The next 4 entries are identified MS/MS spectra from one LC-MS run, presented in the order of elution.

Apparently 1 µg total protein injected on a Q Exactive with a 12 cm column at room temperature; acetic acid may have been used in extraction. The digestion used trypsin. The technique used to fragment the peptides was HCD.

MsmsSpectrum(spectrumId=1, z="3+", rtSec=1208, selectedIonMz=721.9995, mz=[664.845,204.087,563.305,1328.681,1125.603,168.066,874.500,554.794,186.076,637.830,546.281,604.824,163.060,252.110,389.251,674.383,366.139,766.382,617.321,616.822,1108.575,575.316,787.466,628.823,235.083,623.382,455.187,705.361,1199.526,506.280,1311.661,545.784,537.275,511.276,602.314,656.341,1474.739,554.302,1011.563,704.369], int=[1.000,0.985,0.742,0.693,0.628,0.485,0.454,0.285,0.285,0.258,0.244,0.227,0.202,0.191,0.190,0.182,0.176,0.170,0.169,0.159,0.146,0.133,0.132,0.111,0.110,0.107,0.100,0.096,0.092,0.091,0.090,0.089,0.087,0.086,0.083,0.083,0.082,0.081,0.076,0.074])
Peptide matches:
* N[Glycan:HexNAc2Hex3Fuc1]HSIVADITR (prob. 0.90)
PTMs: an N-glycan of composition HexNAc2Hex3Fuc1 on N1
Measured neutral mass: 2162.977 Da
Order taken from the database: A6-D7, I8-R10
Fragment matches:
- 168.07: HexNAc-2H2O oxonium
- 186.08: HexNAc-H2O oxonium
- 204.09: HexNAc oxonium
- 235.08: b2-NH3
- 252.11: b2
- 366.14: HexHexNAc oxonium
- 389.25: y3
- 506.28: y9^2+
- 563.31: Y0^2+
- 575.32: y5
- 664.85: Y1^2+
- 674.38: y6
- 766.38: Y2^2+
- 787.47: y7
- 874.50: y8
- 1011.56: y9
- 1125.60: Y0
- 1328.68: Y1
- 1474.74: Y1+Fuc

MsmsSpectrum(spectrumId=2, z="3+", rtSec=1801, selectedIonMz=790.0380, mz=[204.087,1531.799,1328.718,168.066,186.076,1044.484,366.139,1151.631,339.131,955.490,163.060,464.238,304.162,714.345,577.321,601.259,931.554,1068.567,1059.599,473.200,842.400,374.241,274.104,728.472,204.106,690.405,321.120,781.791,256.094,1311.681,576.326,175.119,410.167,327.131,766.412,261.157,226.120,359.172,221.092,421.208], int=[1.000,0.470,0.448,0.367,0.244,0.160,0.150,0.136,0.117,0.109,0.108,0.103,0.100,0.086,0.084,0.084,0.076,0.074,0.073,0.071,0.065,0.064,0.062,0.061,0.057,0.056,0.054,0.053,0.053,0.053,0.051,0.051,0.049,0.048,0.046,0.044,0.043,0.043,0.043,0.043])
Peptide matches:
* ADSAQQLQILNK, glycosylated (about 1038 Da of glycan, composition uncertain), taking the precursor as the M+1 isotope peak (prob. 0.90)
Measured neutral mass: 2367.092 Da
Fragment matches:
- 168.07: HexNAc-2H2O oxonium
- 186.08: HexNAc-H2O oxonium
- 204.09: HexNAc oxonium
- 256.09: b3-H2O
- 261.16: y2
- 274.10: b3
- 327.13: b4-H2O
- 366.14: HexHexNAc oxonium
- 374.24: y3
- 473.20: b5
- 601.26: b6
- 714.35: b7
- 728.47: y6
- 766.41: Y1^2+
- 842.40: b8
- 955.49: b9
- 1068.57: b10
- 1328.72: Y0
- 1531.80: Y1

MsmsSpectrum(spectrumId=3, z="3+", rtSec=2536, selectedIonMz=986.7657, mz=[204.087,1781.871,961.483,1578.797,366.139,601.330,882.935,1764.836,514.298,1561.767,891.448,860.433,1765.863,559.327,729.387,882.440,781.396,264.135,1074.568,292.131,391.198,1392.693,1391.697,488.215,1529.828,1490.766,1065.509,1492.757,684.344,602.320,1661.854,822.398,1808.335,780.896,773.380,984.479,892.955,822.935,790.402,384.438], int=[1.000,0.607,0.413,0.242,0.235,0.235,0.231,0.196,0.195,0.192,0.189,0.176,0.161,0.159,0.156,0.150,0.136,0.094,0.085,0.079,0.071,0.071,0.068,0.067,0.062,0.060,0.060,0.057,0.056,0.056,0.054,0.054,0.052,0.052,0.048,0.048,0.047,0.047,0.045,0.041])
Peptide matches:
* QYVN[Glycan:HexNAc2Hex6]ITMQSPIER via the M+1 peak (prob. 0.90)
PTMs: an N-glycan of composition HexNAc2Hex6 on N4
Measured neutral mass: 2957.275 Da (M+1 peak)
Order taken from the database: Q1-Y2, P10-R13
Fragment matches:
- 204.09: HexNAc oxonium
- 264.14: a2
- 292.13: b2
- 366.14: HexHexNAc oxonium
- 391.20: b3
- 488.22: b4-NH3
- 514.30: y4
- 601.33: y5
- 729.39: y6
- 860.43: y7
- 891.45: Y1^2+
- 961.48: y8
- 1065.51: b9
- 1074.57: y9
- 1578.80: Y0
- 1781.87: Y1

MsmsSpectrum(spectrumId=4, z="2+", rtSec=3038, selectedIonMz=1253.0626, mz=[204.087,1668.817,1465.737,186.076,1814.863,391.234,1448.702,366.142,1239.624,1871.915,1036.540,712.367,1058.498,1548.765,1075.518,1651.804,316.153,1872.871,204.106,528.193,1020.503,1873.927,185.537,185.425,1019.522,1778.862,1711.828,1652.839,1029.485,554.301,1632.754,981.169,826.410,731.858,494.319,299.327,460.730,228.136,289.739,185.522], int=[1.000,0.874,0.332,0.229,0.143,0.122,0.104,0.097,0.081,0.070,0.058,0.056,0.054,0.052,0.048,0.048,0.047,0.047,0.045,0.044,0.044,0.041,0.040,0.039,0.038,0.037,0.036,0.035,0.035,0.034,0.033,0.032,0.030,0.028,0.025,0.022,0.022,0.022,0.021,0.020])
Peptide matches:
* SDLNPLN[Glycan:HexNAc2Hex3Fuc1]GTYPFK via the M+1 peak (prob. 0.90)
PTMs: an N-glycan of composition HexNAc2Hex3Fuc1 on N7
Measured neutral mass: 2504.111 Da (M+1 peak)
Order taken from the database: S1-L3, P5-L6, G8-T9, P11-K13
Fragment matches:
- 186.08: HexNAc-H2O oxonium
- 204.09: HexNAc oxonium
- 228.14: internal LN
- 316.15: b3
- 366.14: HexHexNAc oxonium
- 391.23: y3
- 528.19: Hex2HexNAc oxonium
- 554.30: y4
- 712.37: y6
- 826.41: y7
- 1019.52: y9-NH3
- 1036.54: y9
- 1058.50: b10-NH3
- 1075.52: b10
- 1465.74: Y0
- 1668.82: Y1
- 1814.86: Y1+Fuc
- 1871.92: Y2